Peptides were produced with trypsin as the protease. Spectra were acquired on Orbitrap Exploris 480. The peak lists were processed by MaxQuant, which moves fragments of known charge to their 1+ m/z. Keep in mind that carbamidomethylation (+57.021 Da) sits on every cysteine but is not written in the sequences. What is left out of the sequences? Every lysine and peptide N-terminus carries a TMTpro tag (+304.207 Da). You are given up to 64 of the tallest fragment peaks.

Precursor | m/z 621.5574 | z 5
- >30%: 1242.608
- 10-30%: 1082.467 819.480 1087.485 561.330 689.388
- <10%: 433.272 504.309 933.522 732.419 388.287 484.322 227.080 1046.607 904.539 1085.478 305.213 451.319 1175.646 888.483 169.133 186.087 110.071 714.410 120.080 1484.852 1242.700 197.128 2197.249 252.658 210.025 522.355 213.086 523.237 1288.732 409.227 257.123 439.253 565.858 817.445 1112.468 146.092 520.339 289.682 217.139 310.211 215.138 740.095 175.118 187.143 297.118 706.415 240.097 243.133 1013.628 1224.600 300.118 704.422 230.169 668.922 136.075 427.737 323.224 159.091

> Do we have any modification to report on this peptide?
No reportable modification.

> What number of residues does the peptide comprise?
Residues: 23.

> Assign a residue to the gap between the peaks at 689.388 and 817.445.
Observed 128.057, residue mass 128.059, matched to glutamine (Q).

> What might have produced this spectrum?
  QAGQQAPDSKPVLELNPTHPLVR (near certain, 99%)

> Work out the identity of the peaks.
y1: 175.12
y4: 484.32
y7: 819.48
y8: 933.52
y9: 1046.61
y10: 1175.65
y11: 1288.73
y13: 1484.85
b1: 433.27
b2: 504.31
b3: 561.33
b4: 689.39
b5: 817.45
b6: 888.48
y6-H2O: 704.42
int AGQ: 257.12
int PDS: 300.12
int PVL: 310.21
int PVLE: 439.25
int PDSK: 732.42
immonium H: 110.07
whole tag: 305.21

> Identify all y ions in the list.
y1, y4, y7, y8, y9, y10, y11 and y13.

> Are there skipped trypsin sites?
None.

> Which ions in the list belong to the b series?
b1, b2, b3, b4, b5 and b6.

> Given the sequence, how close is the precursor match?
The theoretical m/z is 621.5560, which gives an error of +2.3 ppm.